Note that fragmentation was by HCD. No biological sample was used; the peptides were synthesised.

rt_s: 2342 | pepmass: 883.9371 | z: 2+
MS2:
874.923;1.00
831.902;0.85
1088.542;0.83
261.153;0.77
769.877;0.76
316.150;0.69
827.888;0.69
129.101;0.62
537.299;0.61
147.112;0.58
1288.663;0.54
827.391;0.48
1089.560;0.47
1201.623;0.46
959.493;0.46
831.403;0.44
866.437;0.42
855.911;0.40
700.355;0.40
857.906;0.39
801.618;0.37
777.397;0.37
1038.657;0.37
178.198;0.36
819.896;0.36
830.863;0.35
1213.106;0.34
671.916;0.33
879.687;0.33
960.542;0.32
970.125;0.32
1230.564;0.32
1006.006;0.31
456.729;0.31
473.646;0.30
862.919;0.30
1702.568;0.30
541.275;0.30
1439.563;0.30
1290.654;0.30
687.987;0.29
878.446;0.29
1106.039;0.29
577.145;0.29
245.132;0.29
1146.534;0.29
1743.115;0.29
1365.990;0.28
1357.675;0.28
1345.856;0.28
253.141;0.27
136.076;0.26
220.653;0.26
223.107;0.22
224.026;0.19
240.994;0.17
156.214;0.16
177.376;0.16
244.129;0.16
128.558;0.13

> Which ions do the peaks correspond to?
precursor-18^2 (874.923) | y(8) (1088.542) | y(2) (261.153) | y(12)^2 (769.877) | b(3) (316.150) | y(13)^2 13C (827.888) | y(1)-18 (129.101) | y(4) (537.299) | y(1) (147.112) | y(10) (1288.663) | y(13)^2 (827.391) | y(9) (1201.623) | y(7) (959.493) | y(6) (831.403) | y(5) (700.355) | b(10) (1230.564) | immonium Y (136.076) | y(2)-17 (244.129)

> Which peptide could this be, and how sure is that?
* LDSYSIEKMYYLNK: confident

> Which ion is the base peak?
Ion precursor-18^2 is the peak at m/z 874.923: the whole peptide after loss of water.

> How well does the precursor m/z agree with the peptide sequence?
With a calculated m/z of 883.9371, the error comes to 0.0 ppm.

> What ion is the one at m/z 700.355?
The peak at m/z 700.355 comes from y(5), that is, the last 5 residues (YYLNK), charge 1+.